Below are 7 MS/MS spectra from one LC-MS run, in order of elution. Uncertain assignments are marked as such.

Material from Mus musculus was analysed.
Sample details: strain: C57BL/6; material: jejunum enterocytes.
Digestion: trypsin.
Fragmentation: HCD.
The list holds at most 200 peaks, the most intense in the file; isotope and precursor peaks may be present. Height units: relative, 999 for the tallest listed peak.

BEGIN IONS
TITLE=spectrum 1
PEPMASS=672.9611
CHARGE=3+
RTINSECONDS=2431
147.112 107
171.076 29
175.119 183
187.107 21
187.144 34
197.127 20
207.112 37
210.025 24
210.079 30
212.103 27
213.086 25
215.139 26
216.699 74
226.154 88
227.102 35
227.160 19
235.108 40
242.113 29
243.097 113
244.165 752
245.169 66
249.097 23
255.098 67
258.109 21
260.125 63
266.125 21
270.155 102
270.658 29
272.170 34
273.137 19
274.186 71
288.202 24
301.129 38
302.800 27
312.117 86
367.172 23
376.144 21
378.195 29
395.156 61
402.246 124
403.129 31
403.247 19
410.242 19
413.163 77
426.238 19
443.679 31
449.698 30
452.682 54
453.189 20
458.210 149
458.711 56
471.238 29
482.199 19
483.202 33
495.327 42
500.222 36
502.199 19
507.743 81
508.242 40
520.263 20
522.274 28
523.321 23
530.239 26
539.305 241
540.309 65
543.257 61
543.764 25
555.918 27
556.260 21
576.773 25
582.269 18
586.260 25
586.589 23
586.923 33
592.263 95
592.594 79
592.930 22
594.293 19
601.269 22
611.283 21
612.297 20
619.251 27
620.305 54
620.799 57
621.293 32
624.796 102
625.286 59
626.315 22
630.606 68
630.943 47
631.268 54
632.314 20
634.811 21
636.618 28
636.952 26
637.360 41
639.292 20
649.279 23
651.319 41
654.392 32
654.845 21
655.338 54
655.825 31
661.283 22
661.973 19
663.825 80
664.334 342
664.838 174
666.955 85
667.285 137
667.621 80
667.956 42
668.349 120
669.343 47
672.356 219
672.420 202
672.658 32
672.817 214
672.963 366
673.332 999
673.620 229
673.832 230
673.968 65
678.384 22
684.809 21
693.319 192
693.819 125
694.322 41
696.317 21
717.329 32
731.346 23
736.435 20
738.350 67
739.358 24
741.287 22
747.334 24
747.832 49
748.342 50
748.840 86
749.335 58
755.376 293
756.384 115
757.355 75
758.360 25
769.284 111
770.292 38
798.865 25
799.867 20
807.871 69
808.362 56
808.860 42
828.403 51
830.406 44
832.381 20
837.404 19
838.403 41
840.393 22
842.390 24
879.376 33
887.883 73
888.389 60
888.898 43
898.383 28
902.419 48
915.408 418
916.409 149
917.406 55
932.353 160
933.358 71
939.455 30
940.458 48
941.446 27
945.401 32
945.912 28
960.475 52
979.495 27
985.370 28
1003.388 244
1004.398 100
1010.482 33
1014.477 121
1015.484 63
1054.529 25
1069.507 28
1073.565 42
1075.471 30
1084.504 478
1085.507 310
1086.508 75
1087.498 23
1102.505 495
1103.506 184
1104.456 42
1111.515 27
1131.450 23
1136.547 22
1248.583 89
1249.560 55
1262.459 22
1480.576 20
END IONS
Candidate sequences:
- (fo)-VDC(cam)TQHYAVC(cam)SEHQVR [probable]
Assigned peaks: 175.119: y1, 207.112: internal YA-CO, 235.108: internal YA, 243.097: b2, 266.125: internal QH, 270.155: y4 2+, 270.658: y4 2+ isotope, 273.137: internal HY-CO, 274.186: y2, 301.129: internal HY, 367.172: internal TQH, 376.144: b6-H2O 2+, 378.195: y6 2+, 402.246: y3, 403.129: b3, 403.247: y3 isotope, 449.698: y7-NH3 2+, 458.210: y7 2+, 458.711: y7 2+ isotope, 471.238: internal HYAV, 482.199: internal SEHQ, 500.222: internal QHYA, 502.199: b8 2+, 507.743: y8 2+, 508.242: y8 2+ isotope, 522.274: y4-NH3, 530.239: internal TQHY, 539.305: y4, 540.309: y4 isotope, 543.257: y9 2+, 592.263: y14 3+, 592.594: y14 3+ isotope, 592.930: y14 3+ 2nd isotope, 624.796: y10 2+, 630.606: y15 3+, 630.943: y15 3+ isotope, 651.319: y5-NH3, 666.955: prec-H2O 3+, 667.285: prec-NH3 3+, 667.621: prec-NH3 3+ isotope, 667.956: prec-NH3 3+ 2nd isotope, 668.349: y5, 672.963: prec 3+, 684.809: y11-NH3 2+, 693.319: y11 2+, 693.819: y11 2+ isotope, 694.322: y11 2+ 2nd isotope, 738.350: y6-NH3, 739.358: y6-NH3 isotope, 748.342: y12-H2O 2+, 748.840: y12-NH3 2+, 749.335: y12-NH3 2+ isotope, 755.376: y6, 756.384: y6 isotope, 757.355: y12 2+, 769.284: b6, 770.292: b6 isotope, 798.865: y13-H2O 2+, 807.871: y13 2+, 879.376: y14-NH3 2+, 887.883: y14 2+, 888.389: y14 2+ isotope, 888.898: y14 2+ 2nd isotope, 898.383: y7-NH3, 915.408: y7, 916.409: y7 isotope, 917.406: y7 2nd isotope, 932.353: b7, 933.358: b7 isotope, 945.401: y15 2+, 985.370: b8-H2O, 1003.388: b8, 1004.398: b8 isotope, 1014.477: y8, 1015.484: y8 isotope, 1248.583: y10

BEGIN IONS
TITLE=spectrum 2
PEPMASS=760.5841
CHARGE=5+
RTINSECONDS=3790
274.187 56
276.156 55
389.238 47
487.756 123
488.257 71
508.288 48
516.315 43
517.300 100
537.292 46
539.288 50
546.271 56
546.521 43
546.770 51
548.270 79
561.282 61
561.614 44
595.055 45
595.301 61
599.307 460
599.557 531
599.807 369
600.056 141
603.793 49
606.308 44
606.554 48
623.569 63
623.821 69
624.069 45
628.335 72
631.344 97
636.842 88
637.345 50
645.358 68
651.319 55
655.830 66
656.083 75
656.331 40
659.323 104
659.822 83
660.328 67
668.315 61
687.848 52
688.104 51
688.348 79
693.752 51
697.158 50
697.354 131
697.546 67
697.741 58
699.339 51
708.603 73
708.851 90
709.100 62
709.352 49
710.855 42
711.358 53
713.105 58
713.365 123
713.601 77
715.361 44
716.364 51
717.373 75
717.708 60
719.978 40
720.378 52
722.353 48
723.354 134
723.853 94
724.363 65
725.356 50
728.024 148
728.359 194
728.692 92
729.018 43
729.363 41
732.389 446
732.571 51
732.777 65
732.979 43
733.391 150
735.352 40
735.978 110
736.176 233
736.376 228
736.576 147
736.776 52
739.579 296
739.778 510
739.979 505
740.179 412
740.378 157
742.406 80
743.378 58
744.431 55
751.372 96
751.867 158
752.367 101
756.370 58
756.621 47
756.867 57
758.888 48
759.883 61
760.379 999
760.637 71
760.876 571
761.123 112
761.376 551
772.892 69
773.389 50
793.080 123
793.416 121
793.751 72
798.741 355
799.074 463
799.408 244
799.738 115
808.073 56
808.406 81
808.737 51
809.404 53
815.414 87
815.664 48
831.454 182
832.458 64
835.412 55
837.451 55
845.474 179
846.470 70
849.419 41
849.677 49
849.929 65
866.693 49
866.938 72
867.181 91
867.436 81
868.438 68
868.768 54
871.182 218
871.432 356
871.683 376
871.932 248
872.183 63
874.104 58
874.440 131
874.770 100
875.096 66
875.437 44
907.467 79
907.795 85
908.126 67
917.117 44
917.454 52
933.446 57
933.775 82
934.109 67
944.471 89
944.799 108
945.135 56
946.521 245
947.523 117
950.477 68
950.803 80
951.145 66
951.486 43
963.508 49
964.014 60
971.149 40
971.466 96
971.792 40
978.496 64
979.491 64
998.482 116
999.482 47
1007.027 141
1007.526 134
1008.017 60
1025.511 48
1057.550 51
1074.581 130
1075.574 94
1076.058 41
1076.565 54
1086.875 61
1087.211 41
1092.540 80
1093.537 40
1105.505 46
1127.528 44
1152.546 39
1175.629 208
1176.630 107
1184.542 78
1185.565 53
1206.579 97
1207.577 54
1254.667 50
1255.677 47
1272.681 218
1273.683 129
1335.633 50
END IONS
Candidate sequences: no peptide assigned

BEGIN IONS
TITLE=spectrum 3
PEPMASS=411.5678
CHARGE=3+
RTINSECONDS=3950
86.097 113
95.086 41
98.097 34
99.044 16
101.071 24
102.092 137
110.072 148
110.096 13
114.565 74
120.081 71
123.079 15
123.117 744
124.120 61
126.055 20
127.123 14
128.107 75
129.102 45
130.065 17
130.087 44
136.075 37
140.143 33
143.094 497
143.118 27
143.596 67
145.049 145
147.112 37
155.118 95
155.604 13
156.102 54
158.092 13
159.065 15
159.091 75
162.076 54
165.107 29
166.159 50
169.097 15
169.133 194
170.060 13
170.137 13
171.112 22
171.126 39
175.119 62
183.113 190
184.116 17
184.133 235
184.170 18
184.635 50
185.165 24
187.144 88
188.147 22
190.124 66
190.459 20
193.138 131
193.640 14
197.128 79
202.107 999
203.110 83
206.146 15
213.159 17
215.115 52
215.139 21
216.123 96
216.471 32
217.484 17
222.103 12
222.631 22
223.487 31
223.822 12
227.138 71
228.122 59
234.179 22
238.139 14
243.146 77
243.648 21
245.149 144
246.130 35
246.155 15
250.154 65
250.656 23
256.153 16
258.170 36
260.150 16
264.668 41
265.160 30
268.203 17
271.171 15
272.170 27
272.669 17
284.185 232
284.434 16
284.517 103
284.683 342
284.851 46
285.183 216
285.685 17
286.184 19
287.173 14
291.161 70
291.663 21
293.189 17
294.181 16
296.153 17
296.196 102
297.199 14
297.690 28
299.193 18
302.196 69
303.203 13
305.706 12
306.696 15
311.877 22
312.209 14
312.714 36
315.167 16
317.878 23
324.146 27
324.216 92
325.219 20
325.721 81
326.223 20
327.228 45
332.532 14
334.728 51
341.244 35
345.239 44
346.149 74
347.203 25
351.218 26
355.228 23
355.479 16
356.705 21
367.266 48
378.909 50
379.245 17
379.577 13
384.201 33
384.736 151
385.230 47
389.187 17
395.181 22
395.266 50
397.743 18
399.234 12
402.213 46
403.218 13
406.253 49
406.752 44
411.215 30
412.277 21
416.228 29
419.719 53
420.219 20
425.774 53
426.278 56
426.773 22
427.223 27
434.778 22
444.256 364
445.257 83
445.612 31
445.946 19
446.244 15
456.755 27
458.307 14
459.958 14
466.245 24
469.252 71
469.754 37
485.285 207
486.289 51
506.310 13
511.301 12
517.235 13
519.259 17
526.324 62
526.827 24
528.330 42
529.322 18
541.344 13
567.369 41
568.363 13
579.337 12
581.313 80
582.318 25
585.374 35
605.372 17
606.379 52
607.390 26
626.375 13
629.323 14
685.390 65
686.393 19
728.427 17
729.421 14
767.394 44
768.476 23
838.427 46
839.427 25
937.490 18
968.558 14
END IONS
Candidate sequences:
- (+26)-VGIVAWHPTAR [likely]
Assigned peaks: 86.097: immonium L/I, 98.097: a1, 110.072: immonium H, 155.118: a2, 158.092: y1-NH3, 159.091: immonium W, 175.119: y1, 183.113: b2, 184.116: b2 isotope, 222.631: y4 2+, 246.155: y2, 268.203: a3, 291.161: y5 2+, 291.663: y5 2+ isotope, 296.196: b3, 297.199: b3 isotope, 347.203: y3, 384.201: y6 2+, 395.266: b4, 419.719: y7 2+, 420.219: y7 2+ isotope, 444.256: y4, 445.257: y4 isotope, 469.252: y8 2+, 469.754: y8 2+ isotope, 581.313: y5, 582.318: y5 isotope, 767.394: y6, 838.427: y7, 839.427: y7 isotope

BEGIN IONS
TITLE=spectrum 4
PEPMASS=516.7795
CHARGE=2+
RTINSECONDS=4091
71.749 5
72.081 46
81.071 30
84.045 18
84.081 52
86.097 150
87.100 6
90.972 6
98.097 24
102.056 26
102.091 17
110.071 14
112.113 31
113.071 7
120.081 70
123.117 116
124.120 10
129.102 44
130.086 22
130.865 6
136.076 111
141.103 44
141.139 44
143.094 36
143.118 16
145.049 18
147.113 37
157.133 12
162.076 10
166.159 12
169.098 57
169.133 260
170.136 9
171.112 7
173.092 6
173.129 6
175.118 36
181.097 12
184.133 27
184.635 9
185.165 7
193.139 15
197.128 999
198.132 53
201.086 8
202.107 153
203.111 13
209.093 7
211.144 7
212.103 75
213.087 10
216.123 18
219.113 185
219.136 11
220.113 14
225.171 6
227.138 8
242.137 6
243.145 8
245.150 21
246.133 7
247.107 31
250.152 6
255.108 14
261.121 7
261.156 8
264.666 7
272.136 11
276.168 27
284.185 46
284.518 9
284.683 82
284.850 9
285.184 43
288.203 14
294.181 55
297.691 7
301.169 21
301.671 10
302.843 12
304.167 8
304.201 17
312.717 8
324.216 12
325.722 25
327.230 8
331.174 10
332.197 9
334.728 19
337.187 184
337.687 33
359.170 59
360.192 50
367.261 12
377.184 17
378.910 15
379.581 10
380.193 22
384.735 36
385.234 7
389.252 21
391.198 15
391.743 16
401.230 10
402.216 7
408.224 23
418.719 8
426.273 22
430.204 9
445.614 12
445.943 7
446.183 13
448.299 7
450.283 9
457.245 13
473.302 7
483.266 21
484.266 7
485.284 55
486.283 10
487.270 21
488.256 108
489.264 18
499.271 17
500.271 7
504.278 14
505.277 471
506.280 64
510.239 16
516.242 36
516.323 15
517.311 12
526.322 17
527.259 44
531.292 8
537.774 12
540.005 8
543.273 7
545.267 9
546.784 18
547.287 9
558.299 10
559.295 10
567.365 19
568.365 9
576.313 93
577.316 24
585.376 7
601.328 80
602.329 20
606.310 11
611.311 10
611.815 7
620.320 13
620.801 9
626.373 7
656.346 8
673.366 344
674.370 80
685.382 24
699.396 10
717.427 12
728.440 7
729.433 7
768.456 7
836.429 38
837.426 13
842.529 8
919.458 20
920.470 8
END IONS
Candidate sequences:
- (+26)-IGYPAPNFK [probable]
Assigned peaks: 84.081: immonium K-NH3, 86.097: immonium L/I, 87.100: immonium L/I isotope, 112.113: a1, 120.081: immonium F, 129.102: y1-H2O, 130.086: y1-NH3, 136.076: immonium Y, 141.103: internal PA-CO, 147.113: y1, 169.098: internal PA, 169.133: a2, 170.136: a2 isotope, 197.128: b2, 198.132: b2 isotope, 212.103: internal PN, 261.121: internal YP, 276.168: y2-H2O, 294.181: y2, 332.197: a3, 337.187: y6 2+, 337.687: y6 2+ isotope, 359.170: internal PNF, 360.192: b3, 380.193: internal PAPN, 391.198: y3-NH3, 408.224: y3, 418.719: y7 2+, 457.245: b4, 487.270: y4-H2O, 505.277: y4, 506.280: y4 isotope, 527.259: internal PAPNF, 576.313: y5, 577.316: y5 isotope, 656.346: y6-NH3, 673.366: y6, 674.370: y6 isotope, 836.429: y7, 837.426: y7 isotope

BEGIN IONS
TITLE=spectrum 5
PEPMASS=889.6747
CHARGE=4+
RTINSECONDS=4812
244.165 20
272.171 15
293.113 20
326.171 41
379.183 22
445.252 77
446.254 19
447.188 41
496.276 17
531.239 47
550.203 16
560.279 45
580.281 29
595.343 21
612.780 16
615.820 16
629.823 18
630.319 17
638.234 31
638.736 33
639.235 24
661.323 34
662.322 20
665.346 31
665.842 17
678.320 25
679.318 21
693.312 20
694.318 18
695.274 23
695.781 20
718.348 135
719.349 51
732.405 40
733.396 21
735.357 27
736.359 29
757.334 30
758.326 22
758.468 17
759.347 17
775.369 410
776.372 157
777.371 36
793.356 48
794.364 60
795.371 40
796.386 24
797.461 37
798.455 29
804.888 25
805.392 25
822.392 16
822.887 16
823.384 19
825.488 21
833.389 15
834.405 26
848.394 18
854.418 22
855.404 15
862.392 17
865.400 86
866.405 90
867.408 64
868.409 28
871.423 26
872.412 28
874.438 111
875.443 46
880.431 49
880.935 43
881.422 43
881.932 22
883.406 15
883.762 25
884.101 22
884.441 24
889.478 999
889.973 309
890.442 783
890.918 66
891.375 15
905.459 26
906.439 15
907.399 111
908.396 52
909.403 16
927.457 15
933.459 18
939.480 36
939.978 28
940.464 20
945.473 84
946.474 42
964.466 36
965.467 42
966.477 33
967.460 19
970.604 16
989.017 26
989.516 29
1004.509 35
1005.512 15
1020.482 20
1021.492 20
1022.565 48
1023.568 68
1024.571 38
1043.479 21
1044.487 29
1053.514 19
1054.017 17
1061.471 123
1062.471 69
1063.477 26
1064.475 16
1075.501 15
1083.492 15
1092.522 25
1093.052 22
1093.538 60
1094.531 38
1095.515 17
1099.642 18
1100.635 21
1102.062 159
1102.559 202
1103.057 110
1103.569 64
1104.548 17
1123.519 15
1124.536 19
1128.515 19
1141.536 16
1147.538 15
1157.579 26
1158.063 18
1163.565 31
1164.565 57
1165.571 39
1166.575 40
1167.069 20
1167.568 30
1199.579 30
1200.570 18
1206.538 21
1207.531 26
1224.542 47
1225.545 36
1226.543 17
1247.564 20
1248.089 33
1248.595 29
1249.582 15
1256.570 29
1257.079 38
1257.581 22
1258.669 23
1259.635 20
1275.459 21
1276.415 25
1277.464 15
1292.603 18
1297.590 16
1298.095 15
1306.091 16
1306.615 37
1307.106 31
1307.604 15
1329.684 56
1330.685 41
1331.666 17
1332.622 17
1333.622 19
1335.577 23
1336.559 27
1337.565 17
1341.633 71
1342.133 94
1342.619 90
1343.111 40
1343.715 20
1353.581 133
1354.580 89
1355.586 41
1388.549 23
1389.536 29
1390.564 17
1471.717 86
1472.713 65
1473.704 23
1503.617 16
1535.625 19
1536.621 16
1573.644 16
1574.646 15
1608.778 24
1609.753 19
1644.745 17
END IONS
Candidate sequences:
- (ac)-KC(cam)FSIDNPGYEPEVVAVHPGGDTVAVGGTDGNVR [unlikely]
Assigned peaks: 293.113: internal YE, 326.171: internal PEV, 379.183: y8-H2O 2+, 445.252: y4, 446.254: y4 isotope, 447.188: internal PGYE, 496.276: internal PEVVA, 531.239: b9 2+, 560.279: y5, 595.343: internal PEVVAV, 612.780: b10 2+, 661.323: y6, 662.322: y6 isotope, 678.320: b5, 679.318: b5 isotope, 718.348: y7, 719.349: y7 isotope, 736.359: y16 2+, 775.369: y8, 776.372: y8 isotope, 777.371: y8 2nd isotope, 793.356: b6, 796.386: y17-NH3 2+, 804.888: y17 2+, 805.392: y17 2+ isotope, 854.418: y18 2+, 874.438: y9, 875.443: y9 isotope, 881.422: y19-NH3 2+, 883.762: y27 3+, 884.101: y27 3+ isotope, 884.441: y27 3+ 2nd isotope, 907.399: b7, 908.396: b7 isotope, 909.403: b7 2nd isotope, 927.457: y10-H2O, 939.480: y20 2+, 939.978: y20 2+ isotope, 945.473: y10, 946.474: y10 isotope, 965.467: b17-H2O 2+, 989.017: y21 2+, 989.516: y21 2+ isotope, 1043.479: b9-H2O, 1053.514: y22 2+, 1054.017: y22 2+ isotope, 1061.471: b9, 1062.471: b9 isotope, 1063.477: b9 2nd isotope, 1064.475: b9 3rd isotope, 1093.052: y23-H2O 2+, 1093.538: y23-NH3 2+, 1102.062: y23 2+, 1102.559: y23 2+ isotope, 1103.057: y23 2+ 2nd isotope, 1157.579: y24-H2O 2+, 1158.063: y24-NH3 2+, 1166.575: y24 2+, 1167.069: y24 2+ isotope, 1167.568: y24 2+ 2nd isotope, 1206.538: b10-H2O, 1207.531: b10-NH3, 1224.542: b10, 1225.545: b10 isotope, 1226.543: b10 2nd isotope, 1247.564: b23-H2O 2+, 1248.089: y25 2+, 1248.595: y25 2+ isotope, 1256.570: b23 2+, 1257.079: b23 2+ isotope, 1257.581: b23 2+ 2nd isotope, 1297.590: b24-NH3 2+, 1298.095: b24-NH3 2+ isotope, 1306.091: b24 2+, 1332.622: b25-H2O 2+, 1335.577: b11-H2O, 1336.559: b11-NH3, 1337.565: b11-NH3 isotope, 1341.633: b25 2+, 1342.133: b25 2+ isotope, 1353.581: b11, 1354.580: b11 isotope, 1355.586: b11 2nd isotope, 1471.717: y16, 1472.713: y16 isotope, 1473.704: y16 2nd isotope, 1608.778: y17

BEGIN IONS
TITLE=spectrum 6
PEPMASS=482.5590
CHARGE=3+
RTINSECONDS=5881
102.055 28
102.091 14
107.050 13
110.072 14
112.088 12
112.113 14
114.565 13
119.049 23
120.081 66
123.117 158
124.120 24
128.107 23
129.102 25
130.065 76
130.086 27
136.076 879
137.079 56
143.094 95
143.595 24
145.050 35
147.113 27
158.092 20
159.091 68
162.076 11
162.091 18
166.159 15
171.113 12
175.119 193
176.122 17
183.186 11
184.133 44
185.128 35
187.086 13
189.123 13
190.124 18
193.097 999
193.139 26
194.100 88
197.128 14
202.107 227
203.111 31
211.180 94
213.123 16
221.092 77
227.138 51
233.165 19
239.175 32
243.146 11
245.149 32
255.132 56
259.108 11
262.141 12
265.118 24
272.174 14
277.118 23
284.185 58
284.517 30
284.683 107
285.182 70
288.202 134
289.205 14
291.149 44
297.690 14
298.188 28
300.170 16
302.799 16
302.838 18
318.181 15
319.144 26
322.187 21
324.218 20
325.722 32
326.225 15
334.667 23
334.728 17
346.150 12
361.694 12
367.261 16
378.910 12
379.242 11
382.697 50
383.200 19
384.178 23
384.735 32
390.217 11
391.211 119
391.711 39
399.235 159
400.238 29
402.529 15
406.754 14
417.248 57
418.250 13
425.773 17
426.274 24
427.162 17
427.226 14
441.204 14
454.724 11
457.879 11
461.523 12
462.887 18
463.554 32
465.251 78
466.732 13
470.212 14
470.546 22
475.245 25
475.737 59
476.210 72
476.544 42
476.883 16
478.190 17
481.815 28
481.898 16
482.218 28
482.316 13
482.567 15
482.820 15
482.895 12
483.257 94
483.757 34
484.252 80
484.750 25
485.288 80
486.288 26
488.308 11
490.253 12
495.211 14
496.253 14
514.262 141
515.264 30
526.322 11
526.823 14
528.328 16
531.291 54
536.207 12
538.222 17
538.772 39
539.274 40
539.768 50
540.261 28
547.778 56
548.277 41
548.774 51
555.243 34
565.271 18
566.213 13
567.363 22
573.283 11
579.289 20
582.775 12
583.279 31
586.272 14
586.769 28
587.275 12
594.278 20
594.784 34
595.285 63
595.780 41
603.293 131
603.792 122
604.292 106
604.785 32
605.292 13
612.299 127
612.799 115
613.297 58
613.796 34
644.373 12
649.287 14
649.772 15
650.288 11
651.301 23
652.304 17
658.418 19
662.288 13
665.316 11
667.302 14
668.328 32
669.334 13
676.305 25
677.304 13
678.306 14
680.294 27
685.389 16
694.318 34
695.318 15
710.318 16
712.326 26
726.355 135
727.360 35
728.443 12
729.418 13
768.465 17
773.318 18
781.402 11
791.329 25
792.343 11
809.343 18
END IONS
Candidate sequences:
- GYEEWLLNEIR with an aluminium ion in place of three protons (+23.958 Da); the site is not settled [probable]
Assigned peaks: 102.055: immonium E, 112.088: immonium R-NH3, 136.076: immonium Y, 137.079: immonium Y isotope, 158.092: y1-NH3, 159.091: immonium W, 175.119: y1, 176.122: y1 isotope, 193.097: a2, 194.100: a2 isotope, 221.092: b2, 272.174: internal WL-CO, 288.202: y2, 289.205: y2 isotope, 300.170: internal WL, 334.667: y5 2+, 382.697: y6-NH3 2+, 383.200: y6-NH3 2+ isotope, 391.211: y6 2+, 391.711: y6 2+ isotope, 441.204: y3, 463.554: y10 3+, 475.245: y7-H2O 2+, 475.737: y7-NH3 2+, 484.252: y7 2+, 484.750: y7 2+ isotope, 538.222: y4-NH3, 539.768: y8-H2O 2+, 540.261: y8-NH3 2+, 548.774: y8 2+, 555.243: y4, 604.785: y9-NH3 2+, 605.292: y9-NH3 2+ isotope, 651.301: y5-NH3, 652.304: y5-NH3 isotope, 668.328: y5, 669.334: y5 isotope

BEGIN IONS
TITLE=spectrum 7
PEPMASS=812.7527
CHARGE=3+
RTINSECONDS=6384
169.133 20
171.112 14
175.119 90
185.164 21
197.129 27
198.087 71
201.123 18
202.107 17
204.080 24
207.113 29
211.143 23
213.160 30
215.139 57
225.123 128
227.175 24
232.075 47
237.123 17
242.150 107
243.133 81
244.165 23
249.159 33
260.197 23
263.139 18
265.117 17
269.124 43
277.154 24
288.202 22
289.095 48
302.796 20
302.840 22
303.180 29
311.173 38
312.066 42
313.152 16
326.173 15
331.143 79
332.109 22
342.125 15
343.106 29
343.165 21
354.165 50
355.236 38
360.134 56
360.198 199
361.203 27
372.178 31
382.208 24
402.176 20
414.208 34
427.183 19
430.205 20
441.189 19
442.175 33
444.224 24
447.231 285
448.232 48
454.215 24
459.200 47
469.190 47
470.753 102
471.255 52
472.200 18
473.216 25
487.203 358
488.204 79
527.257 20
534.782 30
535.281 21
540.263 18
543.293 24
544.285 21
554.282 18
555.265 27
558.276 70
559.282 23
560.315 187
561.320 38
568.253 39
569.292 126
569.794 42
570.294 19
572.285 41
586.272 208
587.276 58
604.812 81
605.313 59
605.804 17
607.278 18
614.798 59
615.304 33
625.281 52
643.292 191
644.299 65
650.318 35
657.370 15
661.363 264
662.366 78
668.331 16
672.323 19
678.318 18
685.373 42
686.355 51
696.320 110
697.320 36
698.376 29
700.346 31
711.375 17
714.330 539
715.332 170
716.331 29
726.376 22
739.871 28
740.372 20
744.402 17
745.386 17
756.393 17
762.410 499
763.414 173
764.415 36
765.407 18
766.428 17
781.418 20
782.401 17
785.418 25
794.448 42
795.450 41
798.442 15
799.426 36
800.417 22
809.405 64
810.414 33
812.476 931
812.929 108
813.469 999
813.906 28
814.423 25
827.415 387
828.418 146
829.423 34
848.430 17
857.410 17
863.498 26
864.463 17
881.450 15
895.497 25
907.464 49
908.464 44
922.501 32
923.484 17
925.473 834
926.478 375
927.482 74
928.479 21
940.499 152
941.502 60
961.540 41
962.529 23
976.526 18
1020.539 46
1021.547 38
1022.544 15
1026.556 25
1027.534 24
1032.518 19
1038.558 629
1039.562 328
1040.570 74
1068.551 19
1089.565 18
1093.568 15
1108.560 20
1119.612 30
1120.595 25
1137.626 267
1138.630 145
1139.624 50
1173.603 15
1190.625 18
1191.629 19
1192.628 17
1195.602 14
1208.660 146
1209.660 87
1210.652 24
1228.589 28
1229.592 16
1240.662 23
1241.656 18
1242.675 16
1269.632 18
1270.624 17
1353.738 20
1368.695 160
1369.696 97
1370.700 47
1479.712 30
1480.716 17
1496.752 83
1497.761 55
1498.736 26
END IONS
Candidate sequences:
- (ac)-LSEDVGALIQC(cam)AVLYTTISGQR [probable]
Assigned peaks: 171.112: internal AV, 175.119: y1, 185.164: internal VL-CO, 201.123: internal IS, 204.080: internal C(cam)A-CO, 213.160: internal VL, 215.139: a2, 225.123: b2-H2O, 227.175: internal LI, 232.075: internal C(cam)A, 237.123: internal YT-CO, 242.150: internal IQ, 243.133: b2, 249.159: internal LY-CO, 265.117: internal YT, 277.154: internal LY, 289.095: internal QC(cam), 303.180: y2, 331.143: internal C(cam)AV, 332.109: internal SED, 354.165: b3-H2O, 355.236: internal LIQ, 360.134: internal QC(cam)A, 360.198: y3, 361.203: y3 isotope, 372.178: b3, 430.205: y4-NH3, 444.224: internal C(cam)AVL, 447.231: y4, 448.232: y4 isotope, 459.200: internal QC(cam)AV, 469.190: b4-H2O, 473.216: internal IQC(cam)A, 487.203: b4, 488.204: b4 isotope, 543.293: y5-NH3, 558.276: a5, 559.282: a5 isotope, 560.315: y5, 561.320: y5 isotope, 586.272: b5, 587.276: b5 isotope, 625.281: b6-H2O, 643.292: b6, 644.299: b6 isotope, 661.363: y6, 662.366: y6 isotope, 696.320: b7-H2O, 697.320: b7-H2O isotope, 714.330: b7, 715.332: b7 isotope, 716.331: b7 2nd isotope, 739.871: y13-H2O 2+, 740.372: y13-H2O 2+ isotope, 744.402: y7-H2O, 745.386: y7-NH3, 762.410: y7, 763.414: y7 isotope, 764.415: y7 2nd isotope, 809.405: b8-H2O, 810.414: b8-H2O isotope, 827.415: b8, 828.418: b8 isotope, 829.423: b8 2nd isotope, 907.464: y8-H2O, 908.464: y8-H2O isotope, 925.473: y8, 926.478: y8 isotope, 927.482: y8 2nd isotope, 928.479: y8 3rd isotope, 940.499: b9, 941.502: b9 isotope, 1020.539: y9-H2O, 1021.547: y9-H2O isotope, 1022.544: y9-H2O 2nd isotope, 1038.558: y9, 1039.562: y9 isotope, 1040.570: y9 2nd isotope, 1068.551: b10, 1119.612: y10-H2O, 1120.595: y10-NH3, 1137.626: y10, 1138.630: y10 isotope, 1139.624: y10 2nd isotope, 1191.629: y11-NH3, 1192.628: y11-NH3 isotope, 1208.660: y11, 1209.660: y11 isotope, 1228.589: b11, 1229.592: b11 isotope, 1368.695: y12, 1369.696: y12 isotope, 1370.700: y12 2nd isotope, 1496.752: y13, 1497.761: y13 isotope